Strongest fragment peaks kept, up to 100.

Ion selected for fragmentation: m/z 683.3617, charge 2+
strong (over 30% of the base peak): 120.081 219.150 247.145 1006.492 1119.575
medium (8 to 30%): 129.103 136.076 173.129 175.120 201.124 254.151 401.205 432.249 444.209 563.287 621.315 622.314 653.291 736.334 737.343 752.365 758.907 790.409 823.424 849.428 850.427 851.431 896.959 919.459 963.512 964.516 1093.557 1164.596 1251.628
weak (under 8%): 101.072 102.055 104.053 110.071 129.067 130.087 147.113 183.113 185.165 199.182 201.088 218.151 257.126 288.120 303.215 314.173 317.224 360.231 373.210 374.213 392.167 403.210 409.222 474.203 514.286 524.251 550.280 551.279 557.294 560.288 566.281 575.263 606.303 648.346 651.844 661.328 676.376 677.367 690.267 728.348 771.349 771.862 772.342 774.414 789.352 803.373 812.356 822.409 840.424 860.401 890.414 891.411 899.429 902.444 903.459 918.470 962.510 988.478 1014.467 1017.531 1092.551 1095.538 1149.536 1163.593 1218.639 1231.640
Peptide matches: {"FVISENIMDVAK": "50%", "FVISENLMDVAK": "50%"}
Matched peaks for the leading candidate:
147.113,y1
218.151,y2
317.224,y3
432.249,y4
563.287,y5
676.376,y6
790.409,y7
919.459,y8
1006.492,y9
1119.575,y10
560.288,y10++
1218.639,y11
247.145,b2
360.231,b3
129.103,y1-H2O
130.087,y1-NH3
201.124,y2-NH3
902.444,y8-NH3
988.478,y9-H2O
551.279,y10-H2O++
219.150,a2
444.209,ISEN internal
474.203,NIMD internal
102.055,imm(E)
104.053,imm(M)
120.081,imm(F)
Another precursor seems to contribute: TVHPPLEEMDFVEDYAR, 3+, precursor 683.32. Ions: y1 175.120, y3 409.222, y4 524.251, y5 653.291, y6 752.365, b7 774.414, y7 899.429, b8 903.459, b10 1149.536

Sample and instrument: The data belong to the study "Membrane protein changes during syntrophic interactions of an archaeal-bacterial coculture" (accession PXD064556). Species in the dataset: Nitratidesulfovibrio vulgaris str. Hildenborough and Methanococcus maripaludis S2. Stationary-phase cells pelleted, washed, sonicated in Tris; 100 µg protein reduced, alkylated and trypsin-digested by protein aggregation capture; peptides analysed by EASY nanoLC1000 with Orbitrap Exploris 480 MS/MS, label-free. Recorded for this sample: material: whole cells; medium: CCMA medium, anaerobic, 37 °C; time: stationary phase. The protease used was trypsin. Fragmentation: HCD; instrument: Orbitrap Exploris 480.